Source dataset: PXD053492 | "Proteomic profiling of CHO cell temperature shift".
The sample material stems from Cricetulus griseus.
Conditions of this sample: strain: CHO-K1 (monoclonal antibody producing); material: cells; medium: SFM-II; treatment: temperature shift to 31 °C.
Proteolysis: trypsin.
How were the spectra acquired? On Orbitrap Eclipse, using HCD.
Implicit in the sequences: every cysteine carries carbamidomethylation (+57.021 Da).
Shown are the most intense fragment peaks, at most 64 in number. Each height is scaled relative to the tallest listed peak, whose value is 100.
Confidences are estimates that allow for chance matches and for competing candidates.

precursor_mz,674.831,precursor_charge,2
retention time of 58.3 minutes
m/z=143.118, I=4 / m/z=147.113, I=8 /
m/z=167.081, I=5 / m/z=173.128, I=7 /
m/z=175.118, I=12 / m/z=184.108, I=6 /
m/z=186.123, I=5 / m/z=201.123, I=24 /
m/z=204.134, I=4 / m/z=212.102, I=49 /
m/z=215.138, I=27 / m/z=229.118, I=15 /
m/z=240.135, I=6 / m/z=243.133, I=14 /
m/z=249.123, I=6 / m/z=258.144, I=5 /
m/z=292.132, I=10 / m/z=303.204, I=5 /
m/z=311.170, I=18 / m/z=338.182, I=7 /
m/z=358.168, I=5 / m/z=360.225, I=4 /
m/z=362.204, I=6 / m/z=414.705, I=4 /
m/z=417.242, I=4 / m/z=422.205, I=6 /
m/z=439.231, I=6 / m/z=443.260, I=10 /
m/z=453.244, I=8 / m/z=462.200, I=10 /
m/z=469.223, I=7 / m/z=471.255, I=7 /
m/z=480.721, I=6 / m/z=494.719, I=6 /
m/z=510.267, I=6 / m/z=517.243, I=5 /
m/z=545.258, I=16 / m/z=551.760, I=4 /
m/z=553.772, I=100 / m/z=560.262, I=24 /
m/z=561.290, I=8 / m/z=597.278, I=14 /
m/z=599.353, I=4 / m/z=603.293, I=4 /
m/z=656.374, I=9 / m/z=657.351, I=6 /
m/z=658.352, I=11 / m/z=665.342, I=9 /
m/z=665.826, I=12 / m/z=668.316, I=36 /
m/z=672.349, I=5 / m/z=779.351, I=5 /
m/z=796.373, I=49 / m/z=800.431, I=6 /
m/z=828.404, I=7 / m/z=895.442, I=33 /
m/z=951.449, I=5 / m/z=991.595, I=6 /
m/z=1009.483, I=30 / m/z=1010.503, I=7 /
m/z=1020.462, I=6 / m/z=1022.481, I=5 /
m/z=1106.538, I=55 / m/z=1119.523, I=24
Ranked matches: {"LEPNVQAQMYR": "99%"}
Elemental formula: C58H93N17O18S
Explained intensity: 60%
Backbone bonds with an ion: 9 of 10
Neutral mass: 1347.647 Da
Residues whose order the peaks leave open: L1-E2
Ions assigned:
m/z 175.118: y1 +R
m/z 338.182: y2 +Y
m/z 469.223: y3 +M
m/z 597.278: y4 +Q
m/z 668.316: y5 +A
m/z 796.373: y6 +Q
m/z 895.442: y7 +V
m/z 1009.483: y8 +N
m/z 1106.538: y9 +P
m/z 553.772: y9++
m/z 243.133: b2 +LE
m/z 779.351: y6-NH3
m/z 545.258: y9-NH3++
m/z 215.138: a2
m/z 665.826: precursor-H2O++
m/z 184.108: internal PN-CO
m/z 212.102: internal PN
m/z 311.170: internal PNV
m/z 439.231: internal PNVQ
m/z 510.267: internal PNVQA